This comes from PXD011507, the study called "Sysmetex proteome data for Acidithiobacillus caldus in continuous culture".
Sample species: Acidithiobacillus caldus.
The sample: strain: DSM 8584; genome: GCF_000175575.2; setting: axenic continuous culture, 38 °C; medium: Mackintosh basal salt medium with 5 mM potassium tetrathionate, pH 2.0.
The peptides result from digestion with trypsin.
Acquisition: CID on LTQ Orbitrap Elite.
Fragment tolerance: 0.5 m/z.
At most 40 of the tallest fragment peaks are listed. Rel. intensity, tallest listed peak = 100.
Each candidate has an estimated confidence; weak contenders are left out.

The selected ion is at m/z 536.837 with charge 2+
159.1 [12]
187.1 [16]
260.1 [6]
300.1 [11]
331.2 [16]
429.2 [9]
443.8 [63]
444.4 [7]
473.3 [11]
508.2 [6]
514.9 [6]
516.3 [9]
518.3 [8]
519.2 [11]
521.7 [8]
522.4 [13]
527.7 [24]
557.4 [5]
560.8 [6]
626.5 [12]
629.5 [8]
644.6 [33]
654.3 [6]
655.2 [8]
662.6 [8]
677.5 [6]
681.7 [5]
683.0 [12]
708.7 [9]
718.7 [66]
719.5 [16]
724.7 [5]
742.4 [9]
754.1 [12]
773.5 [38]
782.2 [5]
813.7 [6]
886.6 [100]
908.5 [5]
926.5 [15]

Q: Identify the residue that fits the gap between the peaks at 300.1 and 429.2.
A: The observed gap, 129.1, agrees with the residue mass of glutamate (E), 129.0.

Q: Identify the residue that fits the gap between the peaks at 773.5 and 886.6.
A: They sit 113.1 apart, and that matches leucine or isoleucine (L/I) (residue mass 113.1).

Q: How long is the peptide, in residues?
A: 10 amino acid residues.

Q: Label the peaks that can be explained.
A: 260.1 (y2); 331.2 (y3); 444.4 (y4); 557.4 (y5); 644.6 (y6); 773.5 (y7); 886.6 (y8); 443.8 (y8 2+); 187.1 (b2); 300.1 (b3); 429.2 (b4); 516.3 (b5); 629.5 (b6); 742.4 (b7); 926.5 (b9); 908.5 (b9-H2O); 159.1 (a2); 527.7 (prec-H2O 2+)

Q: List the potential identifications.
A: SVLESLLAIK
Estimated probability: 99%
Lower-ranked matches: none